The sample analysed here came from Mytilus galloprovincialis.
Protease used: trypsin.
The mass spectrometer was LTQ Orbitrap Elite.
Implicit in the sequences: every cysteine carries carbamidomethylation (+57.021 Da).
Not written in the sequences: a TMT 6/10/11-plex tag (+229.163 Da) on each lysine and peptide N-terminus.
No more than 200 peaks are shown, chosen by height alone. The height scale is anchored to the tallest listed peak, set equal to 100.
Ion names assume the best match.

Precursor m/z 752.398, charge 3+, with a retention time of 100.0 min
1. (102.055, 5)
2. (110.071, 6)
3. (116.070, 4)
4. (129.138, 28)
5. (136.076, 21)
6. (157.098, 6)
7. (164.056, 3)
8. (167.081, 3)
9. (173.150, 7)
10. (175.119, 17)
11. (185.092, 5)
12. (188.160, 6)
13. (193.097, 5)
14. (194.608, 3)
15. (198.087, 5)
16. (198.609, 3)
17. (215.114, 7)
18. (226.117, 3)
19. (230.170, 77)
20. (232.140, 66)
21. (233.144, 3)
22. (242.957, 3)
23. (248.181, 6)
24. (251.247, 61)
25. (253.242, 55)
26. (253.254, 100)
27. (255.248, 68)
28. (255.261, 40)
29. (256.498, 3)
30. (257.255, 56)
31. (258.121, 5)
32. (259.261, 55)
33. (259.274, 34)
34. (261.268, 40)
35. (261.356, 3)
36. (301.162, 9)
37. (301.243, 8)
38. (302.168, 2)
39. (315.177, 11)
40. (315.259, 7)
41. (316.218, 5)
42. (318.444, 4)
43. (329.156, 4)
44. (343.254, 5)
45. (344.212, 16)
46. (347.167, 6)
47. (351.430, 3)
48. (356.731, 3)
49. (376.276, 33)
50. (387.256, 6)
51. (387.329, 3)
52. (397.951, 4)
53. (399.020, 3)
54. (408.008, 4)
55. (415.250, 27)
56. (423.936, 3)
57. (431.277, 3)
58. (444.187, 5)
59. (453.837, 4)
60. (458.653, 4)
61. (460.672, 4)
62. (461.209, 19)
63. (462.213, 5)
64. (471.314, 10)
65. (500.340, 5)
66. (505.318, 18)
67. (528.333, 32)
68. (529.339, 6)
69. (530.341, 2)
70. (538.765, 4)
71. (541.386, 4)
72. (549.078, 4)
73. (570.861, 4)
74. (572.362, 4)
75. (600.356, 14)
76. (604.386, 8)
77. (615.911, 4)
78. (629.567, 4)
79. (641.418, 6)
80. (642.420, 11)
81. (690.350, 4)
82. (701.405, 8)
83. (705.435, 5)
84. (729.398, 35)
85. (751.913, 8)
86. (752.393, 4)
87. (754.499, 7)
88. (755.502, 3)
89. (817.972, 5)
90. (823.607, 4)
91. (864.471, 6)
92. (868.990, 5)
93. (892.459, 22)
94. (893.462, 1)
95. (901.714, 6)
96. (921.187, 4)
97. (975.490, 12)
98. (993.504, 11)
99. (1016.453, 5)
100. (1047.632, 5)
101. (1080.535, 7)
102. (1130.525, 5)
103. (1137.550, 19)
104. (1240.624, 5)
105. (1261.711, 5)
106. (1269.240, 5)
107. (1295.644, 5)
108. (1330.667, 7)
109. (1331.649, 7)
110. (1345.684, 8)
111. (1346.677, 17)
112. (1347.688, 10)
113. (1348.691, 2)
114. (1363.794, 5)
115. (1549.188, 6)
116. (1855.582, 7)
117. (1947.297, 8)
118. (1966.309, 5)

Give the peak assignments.
230.17 whole tag, 729.40 b4, 376.28 y1, 129.14 reporter ion, 892.46 b5, 136.08 Imm-Y, 1137.55 b8, 505.32 y2, 344.21 y4-H2O^2, 600.36 b3, 975.49 b6-H2O, 993.50 b6, 471.31 b2, 604.39 y3, 701.41 a4, 1080.54 b7, 315.26 a1, 864.47 a5, 102.06 Imm-E, 343.25 b1, 705.44 y4, 752.39 precursor^3, 572.36 a3, 893.46 b5 M+1

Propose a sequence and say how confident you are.
IQEEYTSGPSASATVEK (very high)

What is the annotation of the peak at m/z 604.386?
The peak at m/z 604.386 is the ion y3, which here means the last 3 residues (VEK), charge 1+.

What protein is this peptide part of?
Tudor domain-containing protein 1/4/6/7 (MGAL_10B019695, A0A8B6FKG4), residues 1645 to 1661.